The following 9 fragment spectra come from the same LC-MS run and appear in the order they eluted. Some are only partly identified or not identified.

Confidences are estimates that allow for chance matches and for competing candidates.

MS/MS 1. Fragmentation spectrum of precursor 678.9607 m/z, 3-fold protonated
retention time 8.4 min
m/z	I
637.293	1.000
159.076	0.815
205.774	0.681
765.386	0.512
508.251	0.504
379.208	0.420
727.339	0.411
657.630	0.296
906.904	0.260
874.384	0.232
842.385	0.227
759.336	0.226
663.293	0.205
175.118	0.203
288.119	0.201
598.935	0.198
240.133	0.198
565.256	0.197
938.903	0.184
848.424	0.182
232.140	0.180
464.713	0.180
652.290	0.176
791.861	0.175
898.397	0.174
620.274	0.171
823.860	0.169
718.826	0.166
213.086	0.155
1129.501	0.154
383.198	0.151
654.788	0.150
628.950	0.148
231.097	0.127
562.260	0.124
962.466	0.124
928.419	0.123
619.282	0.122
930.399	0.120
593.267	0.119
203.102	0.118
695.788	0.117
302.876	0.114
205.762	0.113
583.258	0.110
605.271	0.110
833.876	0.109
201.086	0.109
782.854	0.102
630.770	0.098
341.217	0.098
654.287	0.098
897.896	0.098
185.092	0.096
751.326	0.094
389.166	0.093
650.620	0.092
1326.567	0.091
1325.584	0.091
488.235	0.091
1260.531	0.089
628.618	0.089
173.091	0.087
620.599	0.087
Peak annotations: nothing assigned
Peptide: no peptide assigned

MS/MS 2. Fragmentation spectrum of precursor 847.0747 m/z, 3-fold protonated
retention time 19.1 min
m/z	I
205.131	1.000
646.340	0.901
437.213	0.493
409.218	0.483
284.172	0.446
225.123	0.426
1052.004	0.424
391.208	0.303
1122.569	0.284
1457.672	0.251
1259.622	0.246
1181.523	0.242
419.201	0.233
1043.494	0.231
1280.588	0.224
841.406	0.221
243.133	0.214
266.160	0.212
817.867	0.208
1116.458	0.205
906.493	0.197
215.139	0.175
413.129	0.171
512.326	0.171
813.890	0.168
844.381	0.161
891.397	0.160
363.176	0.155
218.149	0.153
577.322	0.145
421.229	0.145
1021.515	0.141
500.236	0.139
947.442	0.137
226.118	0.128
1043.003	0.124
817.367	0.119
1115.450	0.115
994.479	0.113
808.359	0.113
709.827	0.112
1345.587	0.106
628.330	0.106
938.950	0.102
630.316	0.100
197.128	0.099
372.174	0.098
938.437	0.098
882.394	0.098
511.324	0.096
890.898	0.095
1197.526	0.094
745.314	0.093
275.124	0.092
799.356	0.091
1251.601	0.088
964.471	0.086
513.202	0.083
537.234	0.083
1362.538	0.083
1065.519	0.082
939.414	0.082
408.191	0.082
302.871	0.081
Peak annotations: {"284.17": "y(2)", "421.23": "y(3)", "646.34": "y(5)", "906.49": "y(7)", "1021.52": "y(8)", "1122.57": "y(9)", "1259.62": "y(10)", "630.32": "y(10)^2", "938.95": "y(16)^2", "1052.00": "y(18)^2", "243.13": "b(2)", "437.21": "b(4)", "939.41": "b(8)", "1181.52": "b(11)", "1280.59": "b(12)", "817.37": "b(15)^2", "890.90": "b(16)^2", "947.44": "b(17)^2", "266.16": "y(2)-18", "994.48": "y(17)-18^2", "1043.00": "y(18)-18^2", "1043.49": "y(18)-17^2", "225.12": "b(2)-18", "419.20": "b(4)-18", "808.36": "b(15)-18^2", "938.44": "b(17)-18^2", "215.14": "a(2)", "409.22": "a(4)", "841.41": "parent-17^3", "226.12": "internal PQ", "275.12": "internal HH", "363.18": "internal PQH", "500.24": "internal PQHH", "817.87": "b(15)^2 M+1", "891.40": "b(16)^2 M+1"}
Peptide: [Acetyl]-LSGHPEFEAGNVHTDFIPQHHK
Conf.: 80%
Could also be: something unlisted (prob. 20%)

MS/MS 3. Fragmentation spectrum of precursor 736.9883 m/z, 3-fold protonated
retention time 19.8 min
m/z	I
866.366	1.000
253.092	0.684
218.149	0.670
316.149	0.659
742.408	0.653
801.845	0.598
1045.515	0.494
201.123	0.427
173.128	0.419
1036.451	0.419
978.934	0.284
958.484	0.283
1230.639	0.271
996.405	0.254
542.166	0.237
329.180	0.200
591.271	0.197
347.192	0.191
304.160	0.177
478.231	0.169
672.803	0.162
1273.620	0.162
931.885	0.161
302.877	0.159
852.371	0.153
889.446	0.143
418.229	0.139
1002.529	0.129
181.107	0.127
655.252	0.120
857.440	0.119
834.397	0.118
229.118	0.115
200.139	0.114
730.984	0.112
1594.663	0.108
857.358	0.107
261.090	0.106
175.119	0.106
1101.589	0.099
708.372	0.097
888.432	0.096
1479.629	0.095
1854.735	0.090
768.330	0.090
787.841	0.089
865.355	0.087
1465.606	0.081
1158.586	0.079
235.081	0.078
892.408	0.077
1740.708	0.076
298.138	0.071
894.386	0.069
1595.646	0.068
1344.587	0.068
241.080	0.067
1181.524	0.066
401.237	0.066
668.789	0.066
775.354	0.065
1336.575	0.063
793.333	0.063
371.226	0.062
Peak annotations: {"218.15": "y(2)", "347.19": "y(3)", "478.23": "y(4)", "865.36": "y(7)", "834.40": "y(13)^2", "978.93": "y(15)^2", "1036.45": "y(16)^2", "253.09": "b(2)", "542.17": "b(4)", "655.25": "b(5)", "768.33": "b(6)", "1181.52": "b(9)", "591.27": "b(9)^2", "1344.59": "b(10)", "672.80": "b(10)^2", "801.85": "b(12)^2", "866.37": "b(13)^2", "931.89": "b(14)^2", "996.41": "b(15)^2", "200.14": "y(2)-18", "201.12": "y(2)-17", "329.18": "y(3)-18", "235.08": "b(2)-18", "793.33": "b(12)-17^2", "857.36": "b(13)-18^2", "730.98": "parent-18^3", "229.12": "internal DL", "261.09": "internal EM"}
Peptide: HDC[Propionamide]DLLREQYEEEMEAK
Conf.: 75%
Could also be: something unlisted (prob. 25%)

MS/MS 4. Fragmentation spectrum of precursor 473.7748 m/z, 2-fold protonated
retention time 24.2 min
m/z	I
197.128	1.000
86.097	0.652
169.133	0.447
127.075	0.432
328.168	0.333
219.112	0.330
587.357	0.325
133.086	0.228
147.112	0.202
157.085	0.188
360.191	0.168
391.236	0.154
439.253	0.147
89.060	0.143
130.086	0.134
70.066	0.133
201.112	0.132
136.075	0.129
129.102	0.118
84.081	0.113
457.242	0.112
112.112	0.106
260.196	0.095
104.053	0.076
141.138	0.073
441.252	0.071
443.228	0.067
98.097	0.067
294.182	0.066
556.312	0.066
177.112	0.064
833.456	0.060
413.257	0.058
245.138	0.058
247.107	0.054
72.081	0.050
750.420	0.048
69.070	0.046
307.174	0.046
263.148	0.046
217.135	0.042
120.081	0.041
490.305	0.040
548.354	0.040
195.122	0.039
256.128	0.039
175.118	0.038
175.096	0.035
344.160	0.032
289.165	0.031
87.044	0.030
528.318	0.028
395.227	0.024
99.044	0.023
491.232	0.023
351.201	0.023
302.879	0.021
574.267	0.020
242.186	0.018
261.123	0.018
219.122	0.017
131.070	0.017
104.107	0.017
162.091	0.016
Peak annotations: {"147.11": "y(1)", "260.20": "y(2)", "391.24": "y(3)", "490.31": "y(4)", "587.36": "y(5)", "294.18": "y(5)^2", "750.42": "y(6)", "197.13": "b(2)", "360.19": "b(3)", "457.24": "b(4)", "556.31": "b(5)", "129.10": "y(1)-18", "130.09": "y(1)-17", "242.19": "y(2)-18", "112.11": "a(1)", "169.13": "a(2)", "528.32": "a(5)", "261.12": "internal YP", "328.17": "internal PVM", "441.25": "internal PVMI", "491.23": "internal YPVM", "70.07": "Imm-P", "72.08": "Imm-V", "84.08": "Imm-K-17", "86.10": "Imm-L/I", "104.05": "Imm-M", "136.08": "Imm-Y"}
Peptide: [Delta:H(2)C(2)]-IGYPVMIK
Conf.: 75%
Could also be: something unlisted (prob. 25%)

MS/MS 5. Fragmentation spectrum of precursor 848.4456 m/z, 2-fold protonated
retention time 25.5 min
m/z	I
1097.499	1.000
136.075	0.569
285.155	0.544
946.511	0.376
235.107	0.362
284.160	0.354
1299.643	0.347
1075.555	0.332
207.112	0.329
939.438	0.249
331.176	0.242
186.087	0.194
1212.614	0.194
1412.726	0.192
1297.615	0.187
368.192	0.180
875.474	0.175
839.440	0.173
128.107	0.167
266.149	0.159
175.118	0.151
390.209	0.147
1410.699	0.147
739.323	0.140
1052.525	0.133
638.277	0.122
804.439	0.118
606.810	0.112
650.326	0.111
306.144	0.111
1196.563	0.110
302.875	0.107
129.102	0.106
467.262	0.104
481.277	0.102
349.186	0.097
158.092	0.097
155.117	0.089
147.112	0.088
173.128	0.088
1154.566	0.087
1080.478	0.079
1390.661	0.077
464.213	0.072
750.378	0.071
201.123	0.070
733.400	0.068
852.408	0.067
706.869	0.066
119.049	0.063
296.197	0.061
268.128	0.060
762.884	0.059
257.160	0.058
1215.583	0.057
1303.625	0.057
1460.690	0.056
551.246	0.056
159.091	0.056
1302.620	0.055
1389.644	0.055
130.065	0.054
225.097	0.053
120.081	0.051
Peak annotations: {"175.12": "y(1)", "733.40": "y(6)", "804.44": "y(7)", "875.47": "y(8)", "946.51": "y(9)", "1075.56": "y(10)", "1212.61": "y(11)", "606.81": "y(11)^2", "1299.64": "y(12)", "650.33": "y(12)^2", "1412.73": "y(13)", "706.87": "y(13)^2", "284.16": "b(2)", "750.38": "b(6)", "158.09": "y(1)-17", "266.15": "b(2)-18", "128.11": "a(1)", "839.44": "parent-18^2"}
Peptide: [Acetyl]-LQISHEAAAC[Carbamidomethyl]ITALR
Conf.: 70%
Could also be: something unlisted (prob. 30%)

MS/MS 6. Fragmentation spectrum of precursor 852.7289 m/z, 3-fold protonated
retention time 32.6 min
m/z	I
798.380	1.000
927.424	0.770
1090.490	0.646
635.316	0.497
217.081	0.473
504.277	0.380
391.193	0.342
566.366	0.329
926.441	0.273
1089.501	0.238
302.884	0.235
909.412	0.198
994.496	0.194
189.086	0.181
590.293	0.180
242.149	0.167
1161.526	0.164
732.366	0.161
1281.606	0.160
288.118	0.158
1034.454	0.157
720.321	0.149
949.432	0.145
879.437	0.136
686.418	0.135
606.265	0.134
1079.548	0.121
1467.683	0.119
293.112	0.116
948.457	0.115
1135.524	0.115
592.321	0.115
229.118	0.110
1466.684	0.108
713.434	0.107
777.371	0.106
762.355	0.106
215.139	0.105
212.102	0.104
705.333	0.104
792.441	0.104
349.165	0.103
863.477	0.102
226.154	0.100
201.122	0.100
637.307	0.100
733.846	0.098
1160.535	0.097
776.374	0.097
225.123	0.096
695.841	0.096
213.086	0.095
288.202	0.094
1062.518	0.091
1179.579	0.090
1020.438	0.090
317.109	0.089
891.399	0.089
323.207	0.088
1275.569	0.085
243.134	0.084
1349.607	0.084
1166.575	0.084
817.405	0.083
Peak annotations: {"391.19": "y(3)", "504.28": "y(4)", "635.32": "y(5)", "798.38": "y(6)", "927.42": "y(7)", "1090.49": "y(8)", "1161.53": "y(9)", "1275.57": "y(10)", "217.08": "b(2)", "288.12": "b(3)", "732.37": "b(7)", "879.44": "b(8)", "1079.55": "b(10)", "1166.58": "b(11)", "1281.61": "b(12)", "1466.68": "b(14)", "733.85": "b(14)^2", "909.41": "y(7)-18", "948.46": "b(9)-18", "189.09": "a(2)", "201.12": "internal SI", "215.14": "internal LT", "293.11": "internal YQ[Deamidated]", "317.11": "internal SDN", "592.32": "internal PPHIF", "1467.68": "b(14) M+1"}
Peptide: SEAPPHIFSISDNAYQ[Deamidated]YMLTDR
Conf.: 90%
Could also be: SEAPPHIFSISDNAYQYMLTDR as its M+1 isotope (prob. 5%)
Formula: C113H166N28O38S
Matched intensity: 57%
Order taken from the database: S1-E2, P4-I7, S9-I10, T20-R22

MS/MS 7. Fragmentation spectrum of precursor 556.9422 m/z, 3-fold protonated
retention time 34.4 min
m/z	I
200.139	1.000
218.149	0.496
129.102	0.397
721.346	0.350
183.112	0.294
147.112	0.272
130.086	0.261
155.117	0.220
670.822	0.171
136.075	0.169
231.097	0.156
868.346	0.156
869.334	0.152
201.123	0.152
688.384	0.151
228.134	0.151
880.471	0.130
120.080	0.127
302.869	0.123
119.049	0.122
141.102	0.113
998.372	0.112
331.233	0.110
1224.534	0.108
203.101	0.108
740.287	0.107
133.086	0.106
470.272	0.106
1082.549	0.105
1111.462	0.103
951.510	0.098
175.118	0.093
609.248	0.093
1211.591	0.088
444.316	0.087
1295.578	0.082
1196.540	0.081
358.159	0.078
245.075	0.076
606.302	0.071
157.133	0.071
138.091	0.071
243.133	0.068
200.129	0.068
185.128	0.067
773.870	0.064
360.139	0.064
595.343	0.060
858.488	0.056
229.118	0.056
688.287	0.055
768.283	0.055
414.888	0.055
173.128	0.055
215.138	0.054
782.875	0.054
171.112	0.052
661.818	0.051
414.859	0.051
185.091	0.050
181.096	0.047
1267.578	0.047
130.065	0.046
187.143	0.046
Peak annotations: {"147.11": "y(1)", "218.15": "y(2)", "331.23": "y(3)", "444.32": "y(4)", "595.34": "y(5)", "880.47": "y(8)", "951.51": "y(9)", "1082.55": "y(10)", "1211.59": "y(11)", "606.30": "y(11)^2", "670.82": "y(12)^2", "721.35": "y(13)^2", "228.13": "b(2)", "129.10": "y(1)-18", "130.09": "y(1)-17", "201.12": "y(2)-17", "661.82": "y(12)-18^2", "200.14": "a(2)", "157.13": "internal IA-28", "171.11": "internal GL", "185.13": "internal IA", "187.14": "internal LT-28", "203.10": "internal TE-28", "215.14": "internal LT", "229.12": "internal LD", "231.10": "internal TE", "360.14": "internal TEE"}
Peptide: NLTEEMAGLDEIIAK + a sodium ion in place of a proton (+21.982 Da) (site open)
Conf.: 90%

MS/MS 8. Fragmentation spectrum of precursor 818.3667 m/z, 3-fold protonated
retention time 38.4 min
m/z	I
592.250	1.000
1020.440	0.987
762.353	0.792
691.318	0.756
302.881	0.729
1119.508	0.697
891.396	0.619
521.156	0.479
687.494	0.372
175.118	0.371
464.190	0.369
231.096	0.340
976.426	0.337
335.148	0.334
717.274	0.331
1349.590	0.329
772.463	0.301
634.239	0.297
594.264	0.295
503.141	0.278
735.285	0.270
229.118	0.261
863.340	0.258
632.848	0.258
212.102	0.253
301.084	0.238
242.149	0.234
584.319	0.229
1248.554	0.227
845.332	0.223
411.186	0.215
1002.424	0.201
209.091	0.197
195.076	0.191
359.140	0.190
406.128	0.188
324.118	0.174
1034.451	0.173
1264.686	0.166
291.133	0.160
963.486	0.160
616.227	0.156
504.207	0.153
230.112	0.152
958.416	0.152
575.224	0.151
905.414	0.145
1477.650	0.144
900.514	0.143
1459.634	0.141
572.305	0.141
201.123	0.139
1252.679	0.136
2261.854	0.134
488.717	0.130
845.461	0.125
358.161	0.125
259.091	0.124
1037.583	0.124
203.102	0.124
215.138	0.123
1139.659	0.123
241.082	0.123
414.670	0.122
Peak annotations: {"175.12": "y(1)", "335.15": "y(2)", "464.19": "y(3)", "592.25": "y(4)", "691.32": "y(5)", "762.35": "y(6)", "891.40": "y(7)", "1020.44": "y(8)", "1119.51": "y(9)", "1248.55": "y(10)", "1349.59": "y(11)", "1477.65": "y(12)", "406.13": "b(3)", "521.16": "b(4)", "634.24": "b(5)", "735.29": "b(6)", "863.34": "b(7)", "976.43": "b(8)", "575.22": "y(4)-17", "1002.42": "y(8)-18", "1459.63": "y(12)-18", "301.08": "b(2)-18", "503.14": "b(4)-18", "616.23": "b(5)-18", "717.27": "b(6)-18", "845.33": "b(7)-18", "958.42": "b(8)-18", "201.12": "internal DL-28", "203.10": "internal TE-28", "212.10": "internal TQ-18", "215.14": "internal LT", "229.12": "internal DL", "230.11": "internal TQ", "231.10": "internal TE", "241.08": "internal EE-18", "242.15": "internal QL", "259.09": "internal EE", "358.16": "internal EVE"}
Peptide: [Acetyl]-M[Oxidation]ESDLTQLQTEVEEAVQEC[Carbamidomethyl]R
Conf.: 70%
Could also be: something unlisted (prob. 30%)

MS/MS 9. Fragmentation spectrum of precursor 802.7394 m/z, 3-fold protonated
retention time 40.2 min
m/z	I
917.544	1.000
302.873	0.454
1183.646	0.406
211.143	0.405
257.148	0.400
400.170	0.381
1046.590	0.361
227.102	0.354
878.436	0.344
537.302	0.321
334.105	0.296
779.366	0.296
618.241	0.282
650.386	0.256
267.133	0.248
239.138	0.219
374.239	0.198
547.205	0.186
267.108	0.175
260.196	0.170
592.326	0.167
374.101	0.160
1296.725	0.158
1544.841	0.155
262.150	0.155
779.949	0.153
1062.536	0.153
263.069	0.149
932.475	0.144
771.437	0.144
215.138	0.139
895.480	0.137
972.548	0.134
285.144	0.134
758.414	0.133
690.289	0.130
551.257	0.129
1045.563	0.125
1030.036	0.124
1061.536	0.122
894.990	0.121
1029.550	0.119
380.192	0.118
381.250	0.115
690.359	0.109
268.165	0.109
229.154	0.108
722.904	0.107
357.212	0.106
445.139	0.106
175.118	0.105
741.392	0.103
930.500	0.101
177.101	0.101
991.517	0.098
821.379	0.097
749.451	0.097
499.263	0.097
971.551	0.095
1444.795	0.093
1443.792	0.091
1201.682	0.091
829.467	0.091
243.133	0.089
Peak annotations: {"260.20": "y(2)", "374.24": "y(3)", "537.30": "y(4)", "650.39": "y(5)", "749.45": "y(6)", "917.54": "y(8)", "1046.59": "y(9)", "1183.65": "y(10)", "592.33": "y(10)^2", "1296.73": "y(11)", "1443.79": "y(12)", "1544.84": "y(13)", "829.47": "y(14)^2", "894.99": "y(15)^2", "930.50": "y(16)^2", "1061.54": "y(18)^2", "285.14": "b(2)", "400.17": "b(3)", "547.21": "b(4)", "618.24": "b(5)", "357.21": "y(3)-17", "1029.55": "y(9)-17", "267.13": "b(2)-18", "257.15": "a(2)", "215.14": "internal LT", "227.10": "internal EP", "263.07": "internal DM[Oxidation]", "267.11": "internal HE", "268.17": "internal PAV", "334.11": "internal DM[Oxidation]A", "380.19": "internal LHE", "381.25": "internal PAVL", "499.26": "internal TFLH", "1444.80": "y(12) M+1"}
Peptide: [Acetyl]-IEDM[Oxidation]AMLTFLHEPAVLYNLK
Conf.: 85%
Could also be: something unlisted (prob. 15%)
Formula: C110H172N24O32S2
Matched intensity: 61%
Order taken from the database: I1-E2, P13-A14, L19-K20

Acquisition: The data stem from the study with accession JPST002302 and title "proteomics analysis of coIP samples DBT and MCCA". Species sampled: Mus musculus. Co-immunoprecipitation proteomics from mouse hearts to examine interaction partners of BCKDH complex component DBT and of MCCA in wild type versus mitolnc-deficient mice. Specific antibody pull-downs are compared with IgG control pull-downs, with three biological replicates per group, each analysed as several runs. The sample: treatment: anti-MCCA antibody pull-down. For digestion, trypsin was used. Data were collected with HCD fragmentation on Q Exactive.